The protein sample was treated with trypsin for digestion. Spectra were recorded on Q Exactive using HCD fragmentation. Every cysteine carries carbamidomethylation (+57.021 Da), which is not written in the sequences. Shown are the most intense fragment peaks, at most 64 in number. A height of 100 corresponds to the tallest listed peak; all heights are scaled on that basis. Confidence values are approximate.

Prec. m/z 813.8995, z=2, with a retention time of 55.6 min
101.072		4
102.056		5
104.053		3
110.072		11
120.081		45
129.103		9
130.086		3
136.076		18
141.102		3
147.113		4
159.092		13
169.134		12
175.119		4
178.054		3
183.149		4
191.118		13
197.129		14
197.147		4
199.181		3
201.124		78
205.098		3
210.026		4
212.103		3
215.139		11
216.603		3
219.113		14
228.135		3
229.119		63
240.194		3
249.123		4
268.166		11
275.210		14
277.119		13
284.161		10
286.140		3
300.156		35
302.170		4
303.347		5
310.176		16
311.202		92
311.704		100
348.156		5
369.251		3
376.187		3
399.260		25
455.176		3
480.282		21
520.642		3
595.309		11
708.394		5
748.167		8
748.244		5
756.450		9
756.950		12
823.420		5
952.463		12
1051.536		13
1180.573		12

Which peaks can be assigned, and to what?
[(201.124, "a2"), (229.119, "b2"), (120.081, "Imm-F"), (300.156, "b3"), (480.282, "y4"), (136.076, "Imm-Y"), (310.176, "y2"), (219.113, "int. AF"), (277.119, "int. FE"), (191.118, "int. AF-CO"), (1051.536, "y9"), (1180.573, "y10"), (952.463, "y8"), (595.309, "y5"), (129.103, "y1-H2O"), (708.394, "y6"), (823.420, "y7"), (348.156, "int. AFE"), (102.056, "Imm-E"), (147.113, "y1"), (249.123, "int. FE-CO"), (286.140, "int. LDG"), (376.187, "int. FEV"), (130.086, "y1-NH3")]

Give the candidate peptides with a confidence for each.
DIAFEVEDLDGIYK (confidence 99%)